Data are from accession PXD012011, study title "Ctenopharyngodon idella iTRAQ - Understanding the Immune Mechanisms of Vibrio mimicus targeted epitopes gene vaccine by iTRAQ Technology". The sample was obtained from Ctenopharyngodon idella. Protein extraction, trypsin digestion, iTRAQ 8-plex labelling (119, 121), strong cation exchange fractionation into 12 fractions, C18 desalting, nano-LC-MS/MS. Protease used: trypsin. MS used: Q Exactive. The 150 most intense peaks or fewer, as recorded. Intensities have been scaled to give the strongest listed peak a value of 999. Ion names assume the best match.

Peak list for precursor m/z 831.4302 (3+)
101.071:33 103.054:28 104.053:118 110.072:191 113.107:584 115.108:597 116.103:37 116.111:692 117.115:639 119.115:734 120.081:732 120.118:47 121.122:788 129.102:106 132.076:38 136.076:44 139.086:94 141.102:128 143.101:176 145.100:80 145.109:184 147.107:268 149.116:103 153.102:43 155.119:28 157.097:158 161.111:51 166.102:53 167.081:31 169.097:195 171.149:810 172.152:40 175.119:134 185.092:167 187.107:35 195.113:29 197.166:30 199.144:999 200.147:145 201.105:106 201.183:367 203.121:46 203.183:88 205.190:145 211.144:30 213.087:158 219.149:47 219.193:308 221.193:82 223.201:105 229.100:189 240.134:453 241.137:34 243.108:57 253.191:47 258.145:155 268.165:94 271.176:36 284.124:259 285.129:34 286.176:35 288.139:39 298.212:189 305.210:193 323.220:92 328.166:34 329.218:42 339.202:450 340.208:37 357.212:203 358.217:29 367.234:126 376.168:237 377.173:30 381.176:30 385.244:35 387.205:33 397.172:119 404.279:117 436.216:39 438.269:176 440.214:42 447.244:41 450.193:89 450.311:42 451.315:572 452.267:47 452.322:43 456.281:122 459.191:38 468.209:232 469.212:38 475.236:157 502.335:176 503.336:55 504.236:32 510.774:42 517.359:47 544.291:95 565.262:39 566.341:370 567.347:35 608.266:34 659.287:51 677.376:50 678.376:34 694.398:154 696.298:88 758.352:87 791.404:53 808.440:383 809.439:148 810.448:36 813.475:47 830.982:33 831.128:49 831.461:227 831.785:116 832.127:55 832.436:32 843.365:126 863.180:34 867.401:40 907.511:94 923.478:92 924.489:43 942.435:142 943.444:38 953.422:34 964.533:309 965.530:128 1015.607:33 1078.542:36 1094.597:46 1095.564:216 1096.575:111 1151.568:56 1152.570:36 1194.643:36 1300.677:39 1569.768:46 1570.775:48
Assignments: 451.32 (y1), 566.34 (y2), 694.40 (y3), 808.44 (y4), 907.51 (y5), 964.53 (y6), 1095.56 (y7), 1194.64 (y8), 199.14 (b2), 298.21 (b3), 385.24 (b4), 456.28 (b5), 923.48 (b10), 1151.57 (b12), 677.38 (y3-NH3), 791.40 (y4-NH3), 1078.54 (y7-NH3), 367.23 (b4-H2O), 438.27 (b5-H2O), 171.15 (a2), 240.13 (internal-VSA-H2O), 258.15 (internal-VSA), 268.17 (internal-VVS-H2O), 284.12 (internal-PDA), 286.18 (internal-VVS), 288.14 (internal-VMG), 357.21 (internal-VVSA), 376.17 (internal-PMF), 381.18 (internal-PDAP), 387.21 (internal-VMGV), 397.17 (internal-PSPD), 468.21 (internal-PSPDA), 475.24 (internal-PMFV), 565.26 (internal-PSPDAP), 659.29 (internal-PDAPMF), 101.07 (imm Q), 104.05 (imm M), 305.21 (intact tag), 113.11 (tag reporter), 115.11 (tag reporter), 116.10 (tag reporter), 116.11 (tag reporter), 117.12 (tag reporter), 119.12 (tag reporter), 120.12 (tag reporter), 121.12 (tag reporter), 172.15 (a2 13C), 200.15 (b2 13C), 241.14 (internal-VSA-H2O 13C), 285.13 (internal-PDA 13C), 358.22 (internal-VVSA 13C), 377.17 (internal-PMF 13C), 452.32 (y1 13C), 469.21 (internal-PSPDA 13C), 567.35 (y2 13C), 678.38 (y3-NH3 13C), 809.44 (y4 13C), 810.45 (y4 13C2), 924.49 (b10 13C), 965.53 (y6 13C), 1096.58 (y7 13C), 1152.57 (b12 13C)
Proposed peptide: VVVSAPSPDAPMFVMGVNQDK[iTRAQ8plex], 0.99
Mods: an iTRAQ 8-plex tag on K21 | Calculated mass: 2491.2758 Da | Error: -2.8 ppm | Intensity explained: 61% | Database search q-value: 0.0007 | Precursor neutral mass: 2491.269 Da